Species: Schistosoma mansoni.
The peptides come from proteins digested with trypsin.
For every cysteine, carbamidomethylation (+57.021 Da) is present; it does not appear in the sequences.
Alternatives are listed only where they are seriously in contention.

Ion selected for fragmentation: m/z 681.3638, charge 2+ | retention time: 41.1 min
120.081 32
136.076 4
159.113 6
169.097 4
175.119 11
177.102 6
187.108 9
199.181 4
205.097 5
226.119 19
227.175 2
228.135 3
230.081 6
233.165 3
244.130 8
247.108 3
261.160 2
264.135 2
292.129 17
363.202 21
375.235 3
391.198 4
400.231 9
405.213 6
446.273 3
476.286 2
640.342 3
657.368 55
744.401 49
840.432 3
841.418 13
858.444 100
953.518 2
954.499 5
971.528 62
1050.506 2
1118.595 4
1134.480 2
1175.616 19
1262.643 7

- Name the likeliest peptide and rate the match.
  - VSGFLNSPNATVR (confident, 99%)

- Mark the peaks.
  175.12 -> y1, 375.24 -> y3, 446.27 -> y4, 657.37 -> y6, 744.40 -> y7, 858.44 -> y8, 971.53 -> y9, 1118.60 -> y10, 1175.62 -> y11, 1262.64 -> y12, 187.11 -> b2, 244.13 -> b3, 391.20 -> b4, 640.34 -> y6-NH3, 840.43 -> y8-H2O, 841.42 -> y8-NH3, 953.52 -> y9-H2O, 954.50 -> y9-NH3, 169.10 -> b2-H2O, 226.12 -> b3-H2O, 159.11 -> a2, 363.20 -> a4, 177.10 -> int. GF-CO, 205.10 -> int. GF, 228.14 -> int. LN, 233.17 -> int. FL-CO, 261.16 -> int. FL, 292.13 -> int. SGF, 405.21 -> int. SGFL, 120.08 -> Imm-F